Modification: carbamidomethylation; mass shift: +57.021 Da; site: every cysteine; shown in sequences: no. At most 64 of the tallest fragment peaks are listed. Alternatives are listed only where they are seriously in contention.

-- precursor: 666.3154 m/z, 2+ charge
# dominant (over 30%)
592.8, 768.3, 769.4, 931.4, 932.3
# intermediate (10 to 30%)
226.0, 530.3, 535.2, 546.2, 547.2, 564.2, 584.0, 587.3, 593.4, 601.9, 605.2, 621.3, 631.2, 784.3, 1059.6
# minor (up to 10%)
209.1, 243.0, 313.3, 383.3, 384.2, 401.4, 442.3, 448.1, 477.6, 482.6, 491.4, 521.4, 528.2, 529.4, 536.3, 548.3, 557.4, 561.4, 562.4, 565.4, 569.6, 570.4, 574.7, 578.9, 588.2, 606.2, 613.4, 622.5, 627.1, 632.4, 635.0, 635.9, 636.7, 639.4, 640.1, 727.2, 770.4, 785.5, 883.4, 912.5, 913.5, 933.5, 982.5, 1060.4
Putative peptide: ASNKYYRVSDE - secure
Modifications: none; Elemental formula: C57H86N16O21; Monoisotopic mass: 1330.6153 Da; Precursor error: +0.7 ppm; Intensity explained: 57%; Bonds covered: 7 of 10; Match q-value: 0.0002; Protein: ATP synthase subunit gamma, mitochondrial (atp3, O74754); Protein positions: 71-81; Neutral mass: 1330.616 Da; Residues the ladder does not order: A1-N3, S9-D10
Peak labels:
- 931.4: y7
- 768.3: y6
- 592.8: b10++
- 932.3: y7 iso1
- 769.4: y6 iso1
- 605.2: y5
- 587.3: y9++ or y5-H2O
- 564.2: b5
- 546.2: b5-H2O
- 530.3: y8++
- 1059.6: y8
- 883.4: b7
- 606.2: y5 iso1
- 565.4: b5 iso1
- 1060.4: y8 iso1
- 384.2: b4-NH3
- 727.2: b6
- 982.5: b8
- 383.3: b4-H2O

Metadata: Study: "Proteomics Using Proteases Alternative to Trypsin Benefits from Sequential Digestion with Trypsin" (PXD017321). This one is from Schizosaccharomyces pombe OY26. Sample details: strain: oy26; material: whole cell lysate; extract: in-gel digest with GluC. For digestion, Glu-C was used. Instrument: LTQ Orbitrap Elite (fragmentation by CID). Fragment m/z values are accurate only to about 0.5.